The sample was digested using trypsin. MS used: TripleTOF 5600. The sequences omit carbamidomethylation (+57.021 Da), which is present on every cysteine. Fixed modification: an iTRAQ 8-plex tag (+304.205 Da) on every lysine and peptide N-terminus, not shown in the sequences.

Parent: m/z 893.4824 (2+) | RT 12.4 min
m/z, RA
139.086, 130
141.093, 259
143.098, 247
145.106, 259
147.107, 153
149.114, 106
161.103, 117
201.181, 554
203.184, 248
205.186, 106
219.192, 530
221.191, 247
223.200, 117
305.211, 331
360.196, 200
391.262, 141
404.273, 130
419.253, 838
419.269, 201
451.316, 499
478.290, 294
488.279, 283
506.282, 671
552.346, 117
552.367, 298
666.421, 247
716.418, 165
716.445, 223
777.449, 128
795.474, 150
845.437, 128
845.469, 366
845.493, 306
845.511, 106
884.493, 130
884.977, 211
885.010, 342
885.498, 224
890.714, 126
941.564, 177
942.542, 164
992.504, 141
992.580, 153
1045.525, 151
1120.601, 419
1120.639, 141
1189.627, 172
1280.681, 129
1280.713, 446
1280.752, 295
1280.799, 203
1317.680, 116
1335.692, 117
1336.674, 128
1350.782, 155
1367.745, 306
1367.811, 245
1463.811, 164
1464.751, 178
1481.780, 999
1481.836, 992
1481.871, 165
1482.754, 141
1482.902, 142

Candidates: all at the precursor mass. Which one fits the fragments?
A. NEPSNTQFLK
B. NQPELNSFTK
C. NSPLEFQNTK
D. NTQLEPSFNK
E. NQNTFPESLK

Which one? C, NSPLEFQNTK. Matched fragment ions of the b and y series: 4 for A, 5 for B, 11 for C, 4 for D and 4 for E.

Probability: 0.99
Ions assigned: 305.211 (cleaved tag); 391.262 (a1); 419.253 (b1); 451.316 (y1); 478.290 (a2); 488.279 (b2-H2O); 506.282 (b2); 552.367 (y2); 666.421 (y3); 716.418 (b4); 777.449 (y4-NH3); 845.469 (b5); 884.493 (prec-H2O^2+); 884.977 (prec-NH3^2+); 1120.601 (b7); 1280.713 (y8); 1317.680 (b9-H2O); 1335.692 (b9); 1367.745 (y9)